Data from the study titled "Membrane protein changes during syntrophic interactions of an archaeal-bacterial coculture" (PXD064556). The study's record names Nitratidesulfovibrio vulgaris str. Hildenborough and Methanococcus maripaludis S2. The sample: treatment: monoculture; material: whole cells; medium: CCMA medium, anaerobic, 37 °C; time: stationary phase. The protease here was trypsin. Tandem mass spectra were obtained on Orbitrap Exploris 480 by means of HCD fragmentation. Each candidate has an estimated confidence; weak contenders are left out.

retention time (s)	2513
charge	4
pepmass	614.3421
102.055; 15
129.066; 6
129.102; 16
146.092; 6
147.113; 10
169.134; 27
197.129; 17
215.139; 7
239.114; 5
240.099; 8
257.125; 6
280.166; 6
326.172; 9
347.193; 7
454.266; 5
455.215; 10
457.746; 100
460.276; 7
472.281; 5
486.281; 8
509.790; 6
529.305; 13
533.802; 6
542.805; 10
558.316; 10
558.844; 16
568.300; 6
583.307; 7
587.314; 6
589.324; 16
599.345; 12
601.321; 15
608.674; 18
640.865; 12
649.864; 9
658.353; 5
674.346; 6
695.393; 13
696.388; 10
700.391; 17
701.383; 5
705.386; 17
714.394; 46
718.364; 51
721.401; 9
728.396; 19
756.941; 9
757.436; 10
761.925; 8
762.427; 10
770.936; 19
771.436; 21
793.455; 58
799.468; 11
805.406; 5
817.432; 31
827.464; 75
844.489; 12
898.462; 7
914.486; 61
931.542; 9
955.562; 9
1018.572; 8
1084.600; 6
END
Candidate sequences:
#1 RLSEELVKELTELPVEELAEK | secure, 99%
Modifications: none
Calculated monoisotopic mass: 2453.3265 Da
Explained intensity: 67%
Cleavages seen: 13 of 20
Protein match: Large ribosomal subunit protein uL30 (rpl30, Q6LXD2)
Location: 78-98
Peak assignments: 147.11 -> y1, 347.19 -> y3, 460.28 -> y4, 589.32 -> y5, 718.36 -> y6, 817.43 -> y7, 914.49 -> y8, 457.75 -> y8^2, 728.40 -> b6, 827.46 -> b7, 955.56 -> b8, 1084.60 -> b9, 542.81 -> b9^2, 599.35 -> b10^2, 714.39 -> b12^2, 770.94 -> b13^2, 129.10 -> y1-H2O, 533.80 -> b9-H2O^2, 640.87 -> b11-H2O^2, 705.39 -> b12-H2O^2, 761.93 -> b13-H2O^2, 762.43 -> b13-NH3^2, 799.47 -> a7, 169.13 -> int(PV-CO), 197.13 -> int(PV), 215.14 -> int(LT), 326.17 -> int(PVE), 455.22 -> int(PVEE), 472.28 -> int(KELT), 568.30 -> int(PVEEL), 102.06 -> E immonium, 771.44 -> b13^2 13C